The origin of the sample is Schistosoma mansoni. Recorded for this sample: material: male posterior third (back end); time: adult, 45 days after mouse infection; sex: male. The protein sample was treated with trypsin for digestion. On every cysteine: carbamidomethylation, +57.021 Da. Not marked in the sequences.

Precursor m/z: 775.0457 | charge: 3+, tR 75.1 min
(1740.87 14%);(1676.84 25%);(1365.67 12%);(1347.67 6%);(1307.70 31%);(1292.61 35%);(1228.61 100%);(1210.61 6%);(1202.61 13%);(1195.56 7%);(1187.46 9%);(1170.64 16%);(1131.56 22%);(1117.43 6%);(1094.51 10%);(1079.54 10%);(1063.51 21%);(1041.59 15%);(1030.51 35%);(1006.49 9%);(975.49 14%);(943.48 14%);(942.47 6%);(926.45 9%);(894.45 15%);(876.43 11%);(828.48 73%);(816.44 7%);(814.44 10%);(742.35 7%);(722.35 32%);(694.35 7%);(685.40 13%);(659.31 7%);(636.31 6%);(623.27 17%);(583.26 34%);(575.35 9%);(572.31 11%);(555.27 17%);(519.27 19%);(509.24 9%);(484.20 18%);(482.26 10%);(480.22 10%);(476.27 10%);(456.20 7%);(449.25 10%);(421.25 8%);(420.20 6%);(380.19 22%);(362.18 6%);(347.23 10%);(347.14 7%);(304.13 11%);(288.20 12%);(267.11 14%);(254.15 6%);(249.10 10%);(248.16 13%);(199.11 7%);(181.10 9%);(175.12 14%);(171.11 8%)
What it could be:
1. M(ox)AQHVPTLHPTSEELSIGGM(ox)R (90%)
Mods: oxidation on M1 and oxidation on M20
Calculated mass: 2322.1097 Da
Mass error: +2.4 ppm
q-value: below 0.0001
From protein: small monomeric GTPase (G4V709)
Measured neutral mass: 2322.115 Da
Labelled peaks:
(1740.87 14%) <y16>;(1676.84 25%) <?>;(1365.67 12%) <y13-CH4SO>;(1347.67 6%) <?>;(1307.70 31%) <?>;(1292.61 35%) <y12>;(1228.61 100%) <y12-CH4SO>;(1210.61 6%) <?>;(1202.61 13%) <?>;(1195.56 7%) <y11>;(1187.46 9%) <?>;(1170.64 16%) <?>;(1131.56 22%) <y11-CH4SO>;(1117.43 6%) <?>;(1094.51 10%) <y10>;(1079.54 10%) <y20-H2O 2+>;(1063.51 21%) <?>;(1041.59 15%) <?>;(1030.51 35%) <y10-CH4SO>;(1006.49 9%) <?>;(975.49 14%) <?>;(943.48 14%) <y9-CH4SO>;(942.47 6%) <?>;(926.45 9%) <?>;(894.45 15%) <b8>;(876.43 11%) <b8-H2O>;(828.48 73%) <?>;(816.44 7%) <?>;(814.44 10%) <y8-CH4SO>;(742.35 7%) <?>;(722.35 32%) <?>;(694.35 7%) <?>;(685.40 13%) <y7-CH4SO>;(659.31 7%) <?>;(636.31 6%) <y6>;(623.27 17%) <?>;(583.26 34%) <b5>;(575.35 9%) <?>;(572.31 11%) <y6-CH4SO>;(555.27 17%) <a5>;(519.27 19%) <b5-CH4SO>;(509.24 9%) <?>;(484.20 18%) <b4>;(482.26 10%) <?>;(480.22 10%) <?>;(476.27 10%) <?>;(456.20 7%) <a4>;(449.25 10%) <?>;(421.25 8%) <?>;(420.20 6%) <b4-CH4SO>;(380.19 22%) <?>;(362.18 6%) <?>;(347.23 10%) <?>;(347.14 7%) <b3>;(304.13 11%) <?>;(288.20 12%) <?>;(267.11 14%) <?>;(254.15 6%) <?>;(249.10 10%) <?>;(248.16 13%) <?>;(199.11 7%) <?>;(181.10 9%) <?>;(175.12 14%) <y1>;(171.11 8%) <?>